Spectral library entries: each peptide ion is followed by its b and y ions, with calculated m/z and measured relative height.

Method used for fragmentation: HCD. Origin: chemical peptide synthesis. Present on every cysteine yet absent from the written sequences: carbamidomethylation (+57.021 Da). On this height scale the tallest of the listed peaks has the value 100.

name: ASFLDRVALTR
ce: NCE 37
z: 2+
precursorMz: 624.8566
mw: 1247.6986
peakList:
- [159.076, 21, "b2+"]
- [175.119, 72, "y1+"]
- [276.167, 10, "y2+"]
- [306.145, 12, "b3+"]
- [358.232, 100, "y6++"]
- [389.251, 8, "y3+"]
- [395.216, 2, "b7++"]
- [415.746, 3, "y7++"]
- [419.229, 2, "b4+"]
- [460.288, 27, "y4+"]
- [472.288, 6, "y8++"]
- [545.822, 9, "y9++"]
- [559.356, 33, "y5+"]
- [589.338, 6, "y10++"]
- [690.357, 13, "b6+"]
- [789.425, 8, "b7+"]
- [860.462, 19, "b8+"]
- [973.547, 17, "b9+"]
- [1074.594, 15, "b10+"]

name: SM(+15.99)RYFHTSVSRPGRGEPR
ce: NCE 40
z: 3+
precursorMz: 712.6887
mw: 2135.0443
peakList:
- [175.119, 21, "y1+"]
- [235.075, 1, "b2+"]
- [272.172, 100, "y2+"]
- [384.709, 3, "y7++"]
- [458.236, 6, "y4+"]
- [555.810, 2, "y10++"]
- [599.326, 7, "y11++"]
- [649.850, 5, "y12++"]
- [671.358, 34, "y6+"]
- [718.379, 4, "y13++"]
- [768.411, 8, "y7+"]
- [791.914, 5, "y14++"]
- [873.445, 5, "y15++"]

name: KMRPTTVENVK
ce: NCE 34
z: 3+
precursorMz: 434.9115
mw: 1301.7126
peakList:
- [147.113, 100, "y1+"]
- [246.181, 21, "y2+"]
- [489.267, 26, "y4+"]
- [522.296, 17, "y9++"]
- [587.816, 86, "y10++"]
- [887.483, 14, "y8+"]
- [1057.546, 14, "b9+"]

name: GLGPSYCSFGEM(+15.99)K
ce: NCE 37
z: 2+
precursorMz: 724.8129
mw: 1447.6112
peakList:
- [147.113, 31, "y1+"]
- [171.113, 67, "b2+"]
- [228.134, 25, "b3+"]
- [294.148, 100, "y2+"]
- [412.219, 4, "b5+"]
- [423.191, 10, "y3+"]
- [437.675, 3, "y7++"]
- [480.212, 82, "y4+"]
- [519.207, 5, "y8++"]
- [575.282, 2, "b6+"]
- [611.249, 30, "y10++"]
- [627.281, 41, "y5+"]
- [639.760, 6, "y11++"]
- [696.302, 11, "y12++"]
- [714.313, 81, "y6+"]
- [874.343, 98, "y7+"]
- [1037.407, 51, "y8+"]
- [1124.439, 64, "y9+"]
- [1221.491, 7, "y10+"]
- [1278.513, 10, "y11+"]

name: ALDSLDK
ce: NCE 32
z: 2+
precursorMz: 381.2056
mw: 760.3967
peakList:
- [147.113, 28, "y1+"]
- [185.128, 22, "b2+"]
- [262.140, 71, "y2+"]
- [300.155, 2, "b3+"]
- [375.224, 18, "y3+"]
- [387.187, 1, "b4+"]
- [462.256, 40, "y4+"]
- [577.283, 100, "y5+"]
- [690.367, 17, "y6+"]